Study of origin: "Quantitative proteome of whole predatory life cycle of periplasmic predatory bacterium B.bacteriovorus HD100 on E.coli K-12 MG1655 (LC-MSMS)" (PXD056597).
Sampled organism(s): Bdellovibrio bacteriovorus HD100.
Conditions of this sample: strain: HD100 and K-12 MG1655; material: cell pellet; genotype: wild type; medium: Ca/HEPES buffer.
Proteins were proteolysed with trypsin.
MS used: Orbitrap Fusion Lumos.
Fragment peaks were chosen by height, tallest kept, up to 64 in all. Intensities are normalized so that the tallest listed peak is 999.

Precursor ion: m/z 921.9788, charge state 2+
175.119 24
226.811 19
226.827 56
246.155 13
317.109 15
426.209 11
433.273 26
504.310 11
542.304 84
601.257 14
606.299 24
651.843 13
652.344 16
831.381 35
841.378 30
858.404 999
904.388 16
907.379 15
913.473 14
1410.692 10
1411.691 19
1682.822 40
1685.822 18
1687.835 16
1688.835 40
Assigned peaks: 175.119 is y_1 +R, 246.155 is y_2 +A, 1410.692 is y_14, 433.273 is b_1 +[TMTpro]-Q, 504.310 is b_2 +A, 913.473 is prec-NH3 2+
Proposed sequence: [TMTpro]-QAAETLATGTGYEAR (very likely)
Modified residues: a TMTpro tag on the N-terminus
Molecular formula: C72[13C]7H128N20[15N]2O28
Monoisotopic mass: 1841.9444 Da
Bond coverage: 4 of 14
Protein match: Putative carboxypeptidase (ycjI, Q6MHV8)
Taxon: Bdellovibrio bacteriovorus
Measured neutral mass: 1841.943 Da